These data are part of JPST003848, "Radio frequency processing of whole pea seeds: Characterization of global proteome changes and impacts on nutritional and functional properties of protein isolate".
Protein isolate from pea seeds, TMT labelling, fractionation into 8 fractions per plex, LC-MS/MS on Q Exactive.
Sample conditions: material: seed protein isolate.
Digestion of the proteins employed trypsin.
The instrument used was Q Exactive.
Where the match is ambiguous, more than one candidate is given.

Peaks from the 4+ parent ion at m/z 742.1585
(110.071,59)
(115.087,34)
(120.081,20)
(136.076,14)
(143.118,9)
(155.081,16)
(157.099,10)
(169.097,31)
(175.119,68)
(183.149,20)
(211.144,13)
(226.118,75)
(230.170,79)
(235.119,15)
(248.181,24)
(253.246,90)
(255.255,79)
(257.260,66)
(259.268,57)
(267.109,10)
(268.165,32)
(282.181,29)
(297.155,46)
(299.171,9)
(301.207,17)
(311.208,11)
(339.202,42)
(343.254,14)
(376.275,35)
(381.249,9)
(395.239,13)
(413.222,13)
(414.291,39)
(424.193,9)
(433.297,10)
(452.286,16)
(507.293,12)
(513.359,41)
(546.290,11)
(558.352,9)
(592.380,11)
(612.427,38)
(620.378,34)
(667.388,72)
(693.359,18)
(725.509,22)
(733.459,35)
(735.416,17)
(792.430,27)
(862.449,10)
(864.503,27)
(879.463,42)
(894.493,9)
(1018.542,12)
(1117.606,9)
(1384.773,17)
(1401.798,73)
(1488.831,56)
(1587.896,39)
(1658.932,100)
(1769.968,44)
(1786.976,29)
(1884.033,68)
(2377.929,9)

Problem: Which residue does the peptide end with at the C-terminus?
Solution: Arginine, written R.

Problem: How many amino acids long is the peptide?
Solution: The peptide has 28 residues.

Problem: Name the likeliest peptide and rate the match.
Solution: LPLGAPALMMSPQAVSPGLVRPDLLHER (confident)

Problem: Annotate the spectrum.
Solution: 175.119 -> y1+ | 667.388 -> y5+ | 879.463 -> y7+ | 1401.798 -> y12+ | 1488.831 -> y13+ | 1587.896 -> y14+ | 1658.932 -> y15+ | 1786.976 -> y16+ | 1884.033 -> y17+ | 862.449 -> y24+++ | 211.144 -> b2+ | 381.249 -> b4+ | 452.286 -> b5+ | 620.378 -> b7+ | 733.459 -> b8+ | 864.503 -> b9+ | 424.193 -> y3-NH3+ | 1018.542 -> y8-NH3+ | 1117.606 -> y9-NH3+ | 1384.773 -> y12-NH3+ | 1769.968 -> y16-NH3+ | 183.149 -> a2+ | 592.380 -> a7+ | 155.081 -> PG internal | 169.097 -> AP internal | 226.118 -> PQ internal | 267.109 -> HE internal | 268.165 -> PLG internal | 282.181 -> PAL internal | 297.155 -> PQA internal | 299.171 -> QAV internal | 339.202 -> PLGA internal | 413.222 -> PALM internal | 507.293 -> PLGAPA internal | 110.071 -> imm(H)